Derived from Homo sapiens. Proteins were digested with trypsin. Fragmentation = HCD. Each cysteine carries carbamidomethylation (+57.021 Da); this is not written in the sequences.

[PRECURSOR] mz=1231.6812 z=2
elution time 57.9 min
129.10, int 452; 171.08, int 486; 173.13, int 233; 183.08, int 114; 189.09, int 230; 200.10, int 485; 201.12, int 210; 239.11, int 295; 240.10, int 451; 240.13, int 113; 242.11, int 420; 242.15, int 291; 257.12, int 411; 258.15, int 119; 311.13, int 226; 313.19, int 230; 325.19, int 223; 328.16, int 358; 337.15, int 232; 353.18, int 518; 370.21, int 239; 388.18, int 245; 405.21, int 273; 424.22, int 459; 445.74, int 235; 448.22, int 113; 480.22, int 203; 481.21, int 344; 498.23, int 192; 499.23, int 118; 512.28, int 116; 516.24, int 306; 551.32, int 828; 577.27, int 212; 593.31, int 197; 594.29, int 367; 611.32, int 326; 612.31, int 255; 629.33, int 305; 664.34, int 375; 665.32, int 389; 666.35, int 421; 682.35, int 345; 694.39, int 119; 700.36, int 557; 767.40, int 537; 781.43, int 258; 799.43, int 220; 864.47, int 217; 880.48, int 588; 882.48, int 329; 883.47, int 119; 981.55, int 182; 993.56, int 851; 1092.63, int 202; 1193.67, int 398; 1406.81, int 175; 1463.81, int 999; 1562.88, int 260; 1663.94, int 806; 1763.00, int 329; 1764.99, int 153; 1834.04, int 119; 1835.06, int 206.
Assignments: 129.10 = y1-H2O, 171.08 = b2-H2O, 173.13 = int. VT-CO, 189.09 = b2, 200.10 = int. AQ, 201.12 = int. VT, 242.11 = b3-H2O, 242.15 = int. QL, 257.12 = int. QQ, 258.15 = y2-H2O, 313.19 = int. QLA, 328.16 = int. AQQ, 370.21 = int. QQL, 388.18 = b4, 405.21 = int. FKE, 498.23 = b5-H2O, 516.24 = b5, 551.32 = y4, 611.32 = b6-H2O, 612.31 = b6-NH3, 629.33 = b6, 666.35 = y5, 682.35 = b7-H2O, 700.36 = b7, 767.40 = y6, 781.43 = b8-H2O, 799.43 = b8, 880.48 = y7, 882.48 = b9-H2O, 883.47 = b9-NH3, 981.55 = b10-H2O, 993.56 = y8, 1092.63 = y9, 1193.67 = y10, 1406.81 = y12, 1463.81 = y13, 1562.88 = y14, 1663.94 = y15, 1763.00 = y16, 1834.04 = y17, 1835.06 = y17 M+1
Sequence: STAQQLAVTVGNVTVIITDFKEK
Confidence: 99%
Could also be: -
Mods: none | Formula: C109H184N28O36 | Calculated mass: 2461.3428 Da | Intensity explained: 72% | Cleavages seen: 16 of 22 | Protein: RING1 and YY1-binding protein (RYBP, Q8N488) | Residues: 154-176 | Species: Homo sapiens | Order not shown by the fragments: S1-T2, A3-Q4, N12-V13, F20-K23